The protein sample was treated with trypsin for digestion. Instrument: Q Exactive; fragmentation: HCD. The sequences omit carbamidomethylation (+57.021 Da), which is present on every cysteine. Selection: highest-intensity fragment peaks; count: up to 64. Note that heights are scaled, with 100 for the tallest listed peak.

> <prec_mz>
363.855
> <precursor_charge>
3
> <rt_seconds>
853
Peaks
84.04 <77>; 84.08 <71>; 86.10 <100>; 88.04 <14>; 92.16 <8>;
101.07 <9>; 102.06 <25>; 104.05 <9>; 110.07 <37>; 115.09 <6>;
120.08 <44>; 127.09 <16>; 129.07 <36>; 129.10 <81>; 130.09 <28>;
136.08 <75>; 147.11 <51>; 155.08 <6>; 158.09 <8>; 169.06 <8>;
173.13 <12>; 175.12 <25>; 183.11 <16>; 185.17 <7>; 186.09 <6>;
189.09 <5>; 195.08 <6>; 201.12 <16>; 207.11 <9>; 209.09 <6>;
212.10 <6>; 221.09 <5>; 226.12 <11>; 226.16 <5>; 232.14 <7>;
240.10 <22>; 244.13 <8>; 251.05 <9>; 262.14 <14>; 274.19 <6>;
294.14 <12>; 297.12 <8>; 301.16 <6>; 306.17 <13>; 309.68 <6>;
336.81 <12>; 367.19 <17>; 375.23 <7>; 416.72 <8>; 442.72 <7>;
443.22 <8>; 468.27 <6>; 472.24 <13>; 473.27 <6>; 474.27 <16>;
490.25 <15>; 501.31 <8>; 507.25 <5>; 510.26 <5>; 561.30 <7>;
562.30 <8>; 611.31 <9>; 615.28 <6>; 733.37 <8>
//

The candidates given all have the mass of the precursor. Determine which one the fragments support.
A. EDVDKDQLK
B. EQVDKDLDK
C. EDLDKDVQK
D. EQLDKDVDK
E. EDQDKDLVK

Option: B; peptide: EQVDKDLDK.

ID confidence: 99%
Peak annotations:
- 84.04: immonium E-H2O
- 84.08: immonium K-NH3
- 86.10: immonium L/I
- 88.04: immonium D
- 101.07: immonium Q
- 102.06: a1
- 129.10: y1-H2O
- 130.09: y1-NH3
- 147.11: y1
- 240.10: b2-H2O
- 244.13: y2-H2O
- 262.14: y2
- 301.16: y5-NH3++
- 309.68: y5++
- 367.19: y6++
- 375.23: y3
- 416.72: y7++
- 472.24: y4-H2O
- 490.25: y4
- 733.37: y6